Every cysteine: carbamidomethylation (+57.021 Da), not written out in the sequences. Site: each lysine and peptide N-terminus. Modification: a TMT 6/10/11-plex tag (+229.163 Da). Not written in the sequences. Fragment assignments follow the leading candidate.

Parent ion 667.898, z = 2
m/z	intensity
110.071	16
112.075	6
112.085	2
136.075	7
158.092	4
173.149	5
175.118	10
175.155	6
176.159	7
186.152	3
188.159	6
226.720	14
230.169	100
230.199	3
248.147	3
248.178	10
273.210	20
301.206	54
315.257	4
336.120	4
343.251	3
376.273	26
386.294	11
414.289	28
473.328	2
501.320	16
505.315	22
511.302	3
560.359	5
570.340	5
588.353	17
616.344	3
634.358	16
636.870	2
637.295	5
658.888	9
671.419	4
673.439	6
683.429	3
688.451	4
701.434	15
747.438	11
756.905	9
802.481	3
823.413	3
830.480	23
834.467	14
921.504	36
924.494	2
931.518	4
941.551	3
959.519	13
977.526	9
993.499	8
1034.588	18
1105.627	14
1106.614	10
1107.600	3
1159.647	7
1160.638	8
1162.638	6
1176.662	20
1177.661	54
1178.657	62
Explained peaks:
376.273: y1 +K
505.315: y2 +E
634.358: y3 +E
747.438: y4 +L
834.467: y5 +S
921.504: y6 +S
1034.588: y7 +I
301.206: b1 +A
414.289: b2 +I
501.320: b3 +S
588.353: b4 +S
701.434: b5 +L
830.480: b6 +E
959.519: b7 +E
616.344: y3-H2O
570.340: b4-H2O
683.429: b5-H2O
273.210: a1
386.294: a2
473.328: a3
560.359: a4
673.439: a5
802.481: a6
931.518: a7
658.888: p-H2O²⁺
230.169: tag ion
Call: AISSLEEK
Estimated probability: 99%
Elemental formula: C53[13C]8H105N11[15N]2O19 | Monoisotopic mass: 1333.7859 Da | Intensity explained: 58% | Bond coverage: 7 of 7 | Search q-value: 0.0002

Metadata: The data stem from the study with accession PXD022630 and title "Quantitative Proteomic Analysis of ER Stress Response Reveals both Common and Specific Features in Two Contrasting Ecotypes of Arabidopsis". The sample was obtained from Arabidopsis thaliana. The study compares the proteome response to endoplasmic reticulum stress, induced by tunicamycin, in seedlings of two Arabidopsis ecotypes (Col and Ler) differing in stress sensitivity, with a bzip28 bzip60 double mutant in the Col background as a further control. Untreated and treated seedlings were analysed in three biological replicates using TMT isobaric labelling, so each run holds a mix of conditions. Digestion of the proteins employed trypsin. Precursors were fragmented using HCD; instrument: Q Exactive.